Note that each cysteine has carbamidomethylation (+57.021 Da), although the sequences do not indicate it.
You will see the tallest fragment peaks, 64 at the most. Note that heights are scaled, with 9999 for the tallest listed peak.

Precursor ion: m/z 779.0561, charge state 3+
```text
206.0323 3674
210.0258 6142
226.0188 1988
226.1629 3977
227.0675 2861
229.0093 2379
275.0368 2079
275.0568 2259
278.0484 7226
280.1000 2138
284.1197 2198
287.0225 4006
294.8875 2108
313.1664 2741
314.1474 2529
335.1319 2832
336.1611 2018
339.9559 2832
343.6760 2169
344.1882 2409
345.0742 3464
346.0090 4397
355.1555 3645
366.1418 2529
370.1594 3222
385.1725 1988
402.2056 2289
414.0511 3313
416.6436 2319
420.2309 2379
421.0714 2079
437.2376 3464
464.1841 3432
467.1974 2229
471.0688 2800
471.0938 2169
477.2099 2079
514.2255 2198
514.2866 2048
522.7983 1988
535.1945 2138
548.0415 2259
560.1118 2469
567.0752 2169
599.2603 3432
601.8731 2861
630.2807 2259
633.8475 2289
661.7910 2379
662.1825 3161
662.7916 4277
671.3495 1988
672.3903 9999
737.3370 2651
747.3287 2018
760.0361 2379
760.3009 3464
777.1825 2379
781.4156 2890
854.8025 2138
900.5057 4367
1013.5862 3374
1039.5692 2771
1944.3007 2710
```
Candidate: PEQNNSFLDNYLDIPIDLSK, 60%; anything else, 40%
Fragment ions: 672.3903 (y6), 900.5057 (y8), 355.1555 (b3), 1013.5862 (y9)

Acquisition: The analysed material came from Saccharomyces cerevisiae. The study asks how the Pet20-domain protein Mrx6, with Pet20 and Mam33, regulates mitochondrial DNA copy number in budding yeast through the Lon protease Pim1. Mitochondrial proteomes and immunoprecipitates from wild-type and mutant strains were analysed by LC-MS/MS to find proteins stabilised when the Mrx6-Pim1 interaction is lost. Sample conditions: material: mitochondria. Digested with trypsin. Tandem mass spectra were obtained on impact II. Note that fragments of known charge are reported as if singly charged.